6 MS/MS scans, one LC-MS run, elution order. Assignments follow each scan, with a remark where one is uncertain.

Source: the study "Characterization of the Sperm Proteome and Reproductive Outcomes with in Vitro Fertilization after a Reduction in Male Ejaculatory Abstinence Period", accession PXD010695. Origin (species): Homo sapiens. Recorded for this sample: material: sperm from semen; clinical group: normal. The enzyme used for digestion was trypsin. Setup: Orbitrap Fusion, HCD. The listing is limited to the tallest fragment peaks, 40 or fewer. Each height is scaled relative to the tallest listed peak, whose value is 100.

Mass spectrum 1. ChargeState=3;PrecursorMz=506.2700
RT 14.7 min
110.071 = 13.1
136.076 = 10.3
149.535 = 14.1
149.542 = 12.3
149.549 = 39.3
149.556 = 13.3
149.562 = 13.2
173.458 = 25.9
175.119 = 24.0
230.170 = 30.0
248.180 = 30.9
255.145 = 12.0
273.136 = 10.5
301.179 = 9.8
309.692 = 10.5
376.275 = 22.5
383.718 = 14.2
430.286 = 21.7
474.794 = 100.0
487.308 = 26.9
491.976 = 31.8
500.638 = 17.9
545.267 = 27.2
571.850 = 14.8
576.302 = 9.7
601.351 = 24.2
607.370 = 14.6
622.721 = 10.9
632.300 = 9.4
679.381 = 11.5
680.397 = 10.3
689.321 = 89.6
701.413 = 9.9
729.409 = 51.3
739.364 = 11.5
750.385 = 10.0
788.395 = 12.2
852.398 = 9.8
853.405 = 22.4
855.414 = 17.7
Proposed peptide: [TMT6plex]-SIGNQVGSPESGR
Confidence: 99%
Annotated peaks: 175.119: y1 | 230.170: intact tag | 273.136: y5²⁺ | 430.286: b2 | 487.308: b3 | 545.267: y5 | 601.351: b4 | 632.300: y6 | 689.321: y7 | 701.413: a5 | 729.409: b5 | 788.395: y8

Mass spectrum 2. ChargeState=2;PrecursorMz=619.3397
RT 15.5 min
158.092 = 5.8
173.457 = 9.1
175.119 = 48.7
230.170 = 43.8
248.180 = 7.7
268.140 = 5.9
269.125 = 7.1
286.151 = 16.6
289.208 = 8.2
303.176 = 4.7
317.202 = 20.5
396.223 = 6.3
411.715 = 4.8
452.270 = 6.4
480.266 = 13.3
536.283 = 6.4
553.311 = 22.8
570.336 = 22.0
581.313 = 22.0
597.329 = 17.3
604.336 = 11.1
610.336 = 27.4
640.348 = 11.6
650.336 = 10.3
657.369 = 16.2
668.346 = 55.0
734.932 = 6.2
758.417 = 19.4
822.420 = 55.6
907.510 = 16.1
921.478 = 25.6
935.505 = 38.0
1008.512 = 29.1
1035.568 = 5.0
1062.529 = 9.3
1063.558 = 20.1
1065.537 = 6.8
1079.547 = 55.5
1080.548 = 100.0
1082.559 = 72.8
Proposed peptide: [TMT6plex]-SYTSPGLQR
Confidence: 99%
Annotated peaks: 158.092: y1-NH3 | 175.119: y1 | 230.170: intact tag | 286.151: y2-NH3 | 289.208: a1 | 303.176: y2 | 317.202: b1 | 396.223: int. PGLQ | 452.270: a2 | 480.266: b2 | 570.336: y5 | 581.313: b3 | 610.336: parent-H2O²⁺ | 640.348: y6-NH3 | 650.336: b4-H2O | 657.369: y6 | 668.346: b4 | 758.417: y7 | 822.420: b6 | 907.510: a7 | 921.478: y8 | 935.505: b7 | 1035.568: a8 | 1063.558: b8

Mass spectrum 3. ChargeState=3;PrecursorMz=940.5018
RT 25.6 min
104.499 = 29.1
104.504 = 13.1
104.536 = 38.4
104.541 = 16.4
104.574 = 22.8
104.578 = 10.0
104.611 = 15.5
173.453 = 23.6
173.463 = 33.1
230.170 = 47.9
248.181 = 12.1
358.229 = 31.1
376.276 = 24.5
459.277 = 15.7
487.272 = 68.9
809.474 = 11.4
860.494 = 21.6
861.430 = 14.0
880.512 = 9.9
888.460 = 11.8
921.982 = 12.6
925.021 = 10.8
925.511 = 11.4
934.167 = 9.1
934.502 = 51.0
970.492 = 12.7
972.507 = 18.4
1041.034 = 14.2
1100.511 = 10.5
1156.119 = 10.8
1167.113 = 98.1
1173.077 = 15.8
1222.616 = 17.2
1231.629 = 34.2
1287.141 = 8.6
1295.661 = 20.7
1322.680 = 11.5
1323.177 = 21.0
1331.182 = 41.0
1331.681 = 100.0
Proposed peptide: [TMT6plex]-QEPGSNEEIK[TMT6plex]EFAAGYNVK[TMT6plex] plus a sodium ion in place of a proton (+21.982 Da), site not determined
Confidence: 90%
Annotated peaks: 230.170: intact tag | 358.229: b1 | 376.276: y1 | 459.277: a2 | 487.272: b2 | 809.474: y5 | 860.494: y11²⁺ | 861.430: b11²⁺ | 880.512: y6 | 925.021: y12²⁺ | 934.502: parent-H2O³⁺ | 970.492: b13²⁺ | 1100.511: b8 | 1167.113: y17²⁺ | 1173.077: b17²⁺ | 1222.616: b18²⁺ | 1231.629: y18²⁺

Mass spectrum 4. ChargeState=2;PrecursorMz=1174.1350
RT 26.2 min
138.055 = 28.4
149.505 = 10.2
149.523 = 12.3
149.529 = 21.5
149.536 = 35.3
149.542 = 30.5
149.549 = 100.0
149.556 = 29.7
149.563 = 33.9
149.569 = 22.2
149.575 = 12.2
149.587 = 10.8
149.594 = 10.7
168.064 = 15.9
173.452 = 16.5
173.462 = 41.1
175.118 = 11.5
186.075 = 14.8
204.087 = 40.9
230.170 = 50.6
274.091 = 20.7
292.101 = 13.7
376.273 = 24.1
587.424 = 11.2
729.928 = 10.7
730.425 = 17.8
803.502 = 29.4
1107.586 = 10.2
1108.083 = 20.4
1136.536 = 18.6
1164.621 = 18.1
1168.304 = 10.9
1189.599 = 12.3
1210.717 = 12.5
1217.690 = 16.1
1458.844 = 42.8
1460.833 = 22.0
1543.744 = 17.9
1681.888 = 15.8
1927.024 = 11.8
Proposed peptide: [TMT6plex]-K[TMT6plex]TDFFIGGEEGMAEK[TMT6plex] with an M+1 precursor
Confidence: 60%
Other possibilities: something else (40%)
Annotated peaks: 230.170: intact tag | 376.273: y1 | 587.424: b1 | 803.502: b3 | 1136.536: y9 | 1164.621: parent-H2O²⁺ | 1210.717: b6 | 1543.744: y12

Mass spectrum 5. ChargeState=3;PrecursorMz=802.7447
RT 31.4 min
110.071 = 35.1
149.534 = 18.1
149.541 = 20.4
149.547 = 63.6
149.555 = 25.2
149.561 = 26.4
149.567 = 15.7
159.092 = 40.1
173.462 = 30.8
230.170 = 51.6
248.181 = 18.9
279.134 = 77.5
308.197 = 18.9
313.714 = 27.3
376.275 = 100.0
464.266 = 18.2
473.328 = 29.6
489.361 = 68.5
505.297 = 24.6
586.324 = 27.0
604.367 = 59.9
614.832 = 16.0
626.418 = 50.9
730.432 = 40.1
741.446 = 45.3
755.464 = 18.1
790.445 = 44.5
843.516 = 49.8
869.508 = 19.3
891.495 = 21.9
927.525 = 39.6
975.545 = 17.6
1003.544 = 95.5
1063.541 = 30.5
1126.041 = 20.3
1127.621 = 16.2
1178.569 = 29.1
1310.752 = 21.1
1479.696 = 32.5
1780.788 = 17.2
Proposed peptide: [TMT6plex]-FGAVWTGDN[Deamidated]TAEWDHLK[TMT6plex]
Confidence: 98%
Annotated peaks: 110.071: imm. H | 159.092: imm. W | 230.170: intact tag | 313.714: y3²⁺ | 376.275: y1 | 464.266: y5²⁺ | 489.361: y2 | 505.297: b3 | 604.367: b4 | 614.832: y8²⁺ | 626.418: y3 | 741.446: y4 | 790.445: b5 | 891.495: b6 | 927.525: y5 | 1063.541: b8 | 1178.569: b9 | 1479.696: b12 | 1780.788: b14

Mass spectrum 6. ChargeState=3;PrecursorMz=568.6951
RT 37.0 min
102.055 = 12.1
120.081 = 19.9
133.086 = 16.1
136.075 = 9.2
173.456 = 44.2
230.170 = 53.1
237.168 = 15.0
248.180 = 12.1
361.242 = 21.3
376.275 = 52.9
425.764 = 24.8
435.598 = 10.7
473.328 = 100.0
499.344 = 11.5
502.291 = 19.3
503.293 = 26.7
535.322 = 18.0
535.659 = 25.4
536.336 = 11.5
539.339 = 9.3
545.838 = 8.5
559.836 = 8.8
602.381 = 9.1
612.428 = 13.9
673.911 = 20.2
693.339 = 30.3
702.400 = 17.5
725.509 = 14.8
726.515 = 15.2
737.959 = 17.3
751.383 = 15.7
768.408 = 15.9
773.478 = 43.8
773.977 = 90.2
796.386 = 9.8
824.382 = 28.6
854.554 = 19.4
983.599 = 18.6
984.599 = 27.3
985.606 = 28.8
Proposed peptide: unidentified